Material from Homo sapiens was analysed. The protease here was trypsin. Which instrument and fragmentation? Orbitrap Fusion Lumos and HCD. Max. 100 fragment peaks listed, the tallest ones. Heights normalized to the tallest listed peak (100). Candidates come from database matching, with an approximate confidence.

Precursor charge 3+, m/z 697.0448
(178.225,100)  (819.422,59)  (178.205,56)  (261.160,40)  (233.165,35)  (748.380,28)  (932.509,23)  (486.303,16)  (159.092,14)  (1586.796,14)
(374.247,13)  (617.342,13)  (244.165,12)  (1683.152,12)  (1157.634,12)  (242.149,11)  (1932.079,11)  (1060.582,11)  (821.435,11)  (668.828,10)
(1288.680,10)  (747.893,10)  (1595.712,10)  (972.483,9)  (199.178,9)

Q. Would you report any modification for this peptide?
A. Yes, the peptide bears a diglycine remnant of ubiquitin on K15.

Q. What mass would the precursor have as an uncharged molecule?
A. The value is 2088.113 Da, the product of (m/z − 1.00728) and 3.

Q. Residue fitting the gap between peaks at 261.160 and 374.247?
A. They sit 113.087 apart, and that matches leucine or isoleucine (L/I) (residue mass 113.084).

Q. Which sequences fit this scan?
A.
- FLILQGEVEQIAMMK(+114.04)PK (prob. 99%)

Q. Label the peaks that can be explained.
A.
m/z 819.422: y6
m/z 261.160: b2
m/z 233.165: a2
m/z 748.380: y5
m/z 932.509: y7
m/z 486.303: y3
m/z 1586.796: b14-NH3
m/z 374.247: b3
m/z 617.342: y4
m/z 244.165: y2
m/z 1157.634: b10
m/z 242.149: LQ internal
m/z 1060.582: y8
m/z 1288.680: y10